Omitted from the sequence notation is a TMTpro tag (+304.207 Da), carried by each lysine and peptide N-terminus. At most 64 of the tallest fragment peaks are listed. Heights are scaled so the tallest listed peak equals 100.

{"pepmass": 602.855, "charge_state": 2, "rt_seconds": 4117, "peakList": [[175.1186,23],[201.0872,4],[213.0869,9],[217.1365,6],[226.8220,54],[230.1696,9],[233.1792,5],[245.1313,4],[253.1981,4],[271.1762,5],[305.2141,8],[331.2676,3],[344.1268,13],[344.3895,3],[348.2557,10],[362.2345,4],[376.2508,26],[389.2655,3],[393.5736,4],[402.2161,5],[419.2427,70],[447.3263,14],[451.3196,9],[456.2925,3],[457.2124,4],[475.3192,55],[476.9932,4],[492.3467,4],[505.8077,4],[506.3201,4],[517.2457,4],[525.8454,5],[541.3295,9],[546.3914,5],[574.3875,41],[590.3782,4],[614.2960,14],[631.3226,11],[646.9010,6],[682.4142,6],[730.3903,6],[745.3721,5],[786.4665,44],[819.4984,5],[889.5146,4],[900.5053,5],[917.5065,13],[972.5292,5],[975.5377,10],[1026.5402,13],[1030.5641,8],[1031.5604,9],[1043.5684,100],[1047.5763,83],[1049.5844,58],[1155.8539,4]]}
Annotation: {"y1": 175.12, "y3": 419.24, "y5": 631.32, "y6": 730.39, "b1": 362.23, "b2": 475.32, "b3": 574.39, "b5": 786.47, "b6": 917.51, "y2-NH3": 271.18, "y3-NH3": 402.22, "y4-NH3": 517.25, "y5-NH3": 614.30, "a2": 447.33, "a3": 546.39, "a6": 889.51, "internal PDM": 344.13, "internal PDMI": 457.21, "cleaved tag": 305.21}
Candidate: GIVPDMIR
Probability: 0.99
PTMs: only the fixed ones | Calculated monoisotopic mass: 1203.6970 Da | From protein: histidine kinase (Bd0584, Q6MQ95) | Protein's organism: Bdellovibrio bacteriovorus | Precursor neutral mass: 1203.695 Da | Order not fixed by the main ion series: P4-D5

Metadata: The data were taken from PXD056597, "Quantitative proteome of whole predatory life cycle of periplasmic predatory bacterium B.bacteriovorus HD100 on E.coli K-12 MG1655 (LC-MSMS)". The sample was obtained from Bdellovibrio bacteriovorus HD100. The sample: strain: HD100 and K-12 MG1655; material: cell pellet; genotype: wild type; medium: Ca/HEPES buffer. Protease for the digest: trypsin. Analysis was carried out on Orbitrap Fusion Lumos.